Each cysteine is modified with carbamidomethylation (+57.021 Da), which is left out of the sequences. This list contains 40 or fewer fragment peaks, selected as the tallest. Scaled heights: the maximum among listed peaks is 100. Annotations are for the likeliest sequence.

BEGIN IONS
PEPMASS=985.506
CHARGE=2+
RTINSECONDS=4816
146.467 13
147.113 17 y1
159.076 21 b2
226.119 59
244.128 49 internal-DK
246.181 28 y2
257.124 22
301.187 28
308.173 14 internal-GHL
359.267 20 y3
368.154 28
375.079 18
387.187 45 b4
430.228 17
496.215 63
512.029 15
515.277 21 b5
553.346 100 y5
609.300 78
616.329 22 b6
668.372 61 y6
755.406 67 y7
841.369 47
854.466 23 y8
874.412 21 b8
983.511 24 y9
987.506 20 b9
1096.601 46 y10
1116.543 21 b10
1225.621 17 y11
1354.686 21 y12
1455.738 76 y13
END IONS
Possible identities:
* SALDKTEELEVSN[Deamidated]GHLVK (secure)
Elemental formula: C84H140N22O32
Explained intensity: 65%
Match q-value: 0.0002
Observed mass: 1968.997 Da

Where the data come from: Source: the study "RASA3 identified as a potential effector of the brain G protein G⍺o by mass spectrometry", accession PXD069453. The biological source of the sample is Mus musculus. Sample details: material: whole brain lysate immunoprecipitate; treatment: control IgG IP; extract: gel plug in-gel tryptic digest. The protease here was trypsin. Spectra were acquired on Q Exactive Plus.